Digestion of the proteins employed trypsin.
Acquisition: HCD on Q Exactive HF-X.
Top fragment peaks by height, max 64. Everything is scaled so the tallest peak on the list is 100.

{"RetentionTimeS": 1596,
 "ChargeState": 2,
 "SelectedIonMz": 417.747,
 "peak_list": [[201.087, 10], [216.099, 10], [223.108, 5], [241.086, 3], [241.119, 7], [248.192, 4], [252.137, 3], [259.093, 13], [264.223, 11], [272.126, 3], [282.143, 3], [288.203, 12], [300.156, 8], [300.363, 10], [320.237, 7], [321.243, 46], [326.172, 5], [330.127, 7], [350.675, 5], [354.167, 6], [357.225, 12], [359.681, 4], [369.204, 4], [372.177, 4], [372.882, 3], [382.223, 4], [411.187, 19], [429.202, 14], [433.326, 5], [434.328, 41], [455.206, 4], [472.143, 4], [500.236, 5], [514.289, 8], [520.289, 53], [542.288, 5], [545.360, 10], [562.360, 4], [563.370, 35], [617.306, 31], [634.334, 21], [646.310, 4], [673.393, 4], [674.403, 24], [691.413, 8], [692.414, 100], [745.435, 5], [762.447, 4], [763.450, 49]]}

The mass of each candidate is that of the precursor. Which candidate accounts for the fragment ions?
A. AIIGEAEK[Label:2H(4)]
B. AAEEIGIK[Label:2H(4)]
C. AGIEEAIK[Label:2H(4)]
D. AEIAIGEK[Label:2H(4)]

It's B: AAEEIGIK[Label:2H(4)]. Per candidate, the matched b and y ions number 2 for A, 7 for B, 4 for C and 3 for D.

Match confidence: high
Fragment ions: 692.414 y6; 763.450 y7; 321.243 y3; 434.328 y4; 563.370 y5; 674.403 y6-H2O; 259.093 EE internal; 264.223 y2; 201.087 AE internal; 545.360 y5-H2O; 300.156 EIG internal; 330.127 AEE internal; 354.167 EEI-H2O internal; 745.435 y7-H2O; 372.177 EEI internal; 272.126 b3; 282.143 EIG-H2O internal